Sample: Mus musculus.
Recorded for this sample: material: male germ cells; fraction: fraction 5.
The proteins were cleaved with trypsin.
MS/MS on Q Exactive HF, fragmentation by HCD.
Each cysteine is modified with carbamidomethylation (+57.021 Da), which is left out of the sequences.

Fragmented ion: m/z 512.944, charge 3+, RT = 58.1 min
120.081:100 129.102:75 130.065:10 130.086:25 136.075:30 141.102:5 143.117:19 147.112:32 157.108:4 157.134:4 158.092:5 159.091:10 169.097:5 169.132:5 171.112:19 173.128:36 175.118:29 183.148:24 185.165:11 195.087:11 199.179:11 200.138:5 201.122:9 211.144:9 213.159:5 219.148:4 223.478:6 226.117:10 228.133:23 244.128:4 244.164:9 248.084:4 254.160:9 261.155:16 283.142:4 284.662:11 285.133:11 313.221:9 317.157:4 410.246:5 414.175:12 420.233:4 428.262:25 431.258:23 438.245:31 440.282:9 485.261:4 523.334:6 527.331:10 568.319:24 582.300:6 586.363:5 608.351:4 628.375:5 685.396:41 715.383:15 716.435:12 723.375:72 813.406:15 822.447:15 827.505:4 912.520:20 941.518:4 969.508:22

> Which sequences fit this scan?
RPPSIGDVFHGLNK 0.99

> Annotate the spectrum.
147.112 is y1, 261.155 is y2, 431.258 is y4, 568.319 is y5, 284.662 is y5²⁺, 715.383 is y6, 254.160 is b2, 438.245 is b4, 608.351 is b6, 723.375 is b7, 822.447 is b8, 969.508 is b9, 485.261 is b9²⁺, 582.300 is b11²⁺, 129.102 is y1-H2O, 130.086 is y1-NH3, 244.128 is y2-NH3, 420.233 is b4-H2O, 410.246 is a4, 941.518 is a9, 143.117 is internal IG-CO, 171.112 is internal IG, 173.128 is internal SI-CO, 195.087 is internal HG, 200.138 is internal LN-CO, 201.122 is internal SI, 228.133 is internal LN, 285.133 is internal FH, 120.081 is imm. F

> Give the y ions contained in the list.
y1, y2, y4, y5 and y6.

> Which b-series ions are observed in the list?
b2, b4, b6, b7, b8, b9 and b11.

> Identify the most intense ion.
Identity of m/z 120.081: imm. F - the immonium ion of phenylalanine.